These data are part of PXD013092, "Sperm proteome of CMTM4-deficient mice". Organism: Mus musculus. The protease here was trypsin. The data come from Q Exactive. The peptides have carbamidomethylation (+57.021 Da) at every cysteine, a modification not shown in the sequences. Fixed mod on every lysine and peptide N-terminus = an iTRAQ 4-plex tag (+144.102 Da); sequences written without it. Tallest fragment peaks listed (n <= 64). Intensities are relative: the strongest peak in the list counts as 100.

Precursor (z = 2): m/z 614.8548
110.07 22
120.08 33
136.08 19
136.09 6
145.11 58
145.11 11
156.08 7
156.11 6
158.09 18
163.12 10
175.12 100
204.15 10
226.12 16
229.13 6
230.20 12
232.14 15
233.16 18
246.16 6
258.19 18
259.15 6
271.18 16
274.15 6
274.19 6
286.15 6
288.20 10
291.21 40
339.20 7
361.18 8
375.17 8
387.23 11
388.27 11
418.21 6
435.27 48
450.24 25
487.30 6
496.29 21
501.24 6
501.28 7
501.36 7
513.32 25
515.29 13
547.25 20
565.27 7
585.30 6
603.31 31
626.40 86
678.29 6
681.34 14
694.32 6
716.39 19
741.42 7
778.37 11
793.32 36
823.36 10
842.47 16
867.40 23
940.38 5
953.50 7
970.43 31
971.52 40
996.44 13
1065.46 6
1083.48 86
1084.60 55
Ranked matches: {"IETDLPQIR": 0.99}
Elemental formula: C51[13C]3H93N14[15N]O17
Bond coverage: 7 of 8
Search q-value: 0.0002
Precursor neutral mass: 1227.695 Da
Fragment matches: 175.12 -> y1+; 626.40 -> y5+; 145.11 -> tag ion; 971.52 -> y8+; 603.31 -> b4+; 513.32 -> y4+; 496.29 -> y4-NH3+; 716.39 -> b5+; 258.19 -> b1+; 158.09 -> y1-NH3+; 271.18 -> y2-NH3+; 842.47 -> y7+; 230.20 -> a1+; 387.23 -> b2+; 288.20 -> y2+; 953.50 -> y8-H2O+; 339.20 -> int(LPQ); 741.42 -> y6+; 585.30 -> b4-H2O+